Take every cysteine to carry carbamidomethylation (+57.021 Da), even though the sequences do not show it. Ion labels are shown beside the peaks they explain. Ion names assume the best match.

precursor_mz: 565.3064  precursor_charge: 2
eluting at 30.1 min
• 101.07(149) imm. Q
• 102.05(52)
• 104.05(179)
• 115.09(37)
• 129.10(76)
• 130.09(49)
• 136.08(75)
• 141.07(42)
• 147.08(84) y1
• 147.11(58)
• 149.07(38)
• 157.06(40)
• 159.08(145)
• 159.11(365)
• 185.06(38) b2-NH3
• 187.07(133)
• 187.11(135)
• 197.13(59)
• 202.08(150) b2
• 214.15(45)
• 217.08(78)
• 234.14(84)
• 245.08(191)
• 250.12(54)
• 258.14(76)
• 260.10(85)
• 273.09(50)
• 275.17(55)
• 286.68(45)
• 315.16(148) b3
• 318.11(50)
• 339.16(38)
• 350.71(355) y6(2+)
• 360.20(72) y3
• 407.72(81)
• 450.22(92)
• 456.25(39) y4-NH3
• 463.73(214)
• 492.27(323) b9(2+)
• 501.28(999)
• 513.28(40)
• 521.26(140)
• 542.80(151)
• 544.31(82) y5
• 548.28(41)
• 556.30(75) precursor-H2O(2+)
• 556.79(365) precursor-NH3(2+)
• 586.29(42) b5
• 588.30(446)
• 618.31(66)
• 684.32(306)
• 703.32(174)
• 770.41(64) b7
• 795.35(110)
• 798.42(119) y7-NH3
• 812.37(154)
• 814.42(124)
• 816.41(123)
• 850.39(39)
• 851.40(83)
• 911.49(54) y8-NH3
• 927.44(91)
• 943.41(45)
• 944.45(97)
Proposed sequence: SNLDRALGRQ, 0.99
PTMs: none | Elemental formula: C45H80N18O16 | Explained intensity: 27% | Cleavages seen: 6 of 9 | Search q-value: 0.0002 | Protein: Isocitrate dehydrogenase [NADP], mitochondrial (IDH2, P48735) | Position in protein: 443-452 | Species: Homo sapiens | Measured neutral mass: 1128.598 Da

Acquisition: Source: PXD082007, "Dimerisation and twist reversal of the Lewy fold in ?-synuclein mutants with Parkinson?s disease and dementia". Species sampled: Homo sapiens. Conditions of this sample: material: brain; extract: sarkosyl-insoluble fraction; method: label-free LC-MS/MS, Q Exactive Plus. Cleavage enzyme: trypsin. Dissociation method: HCD.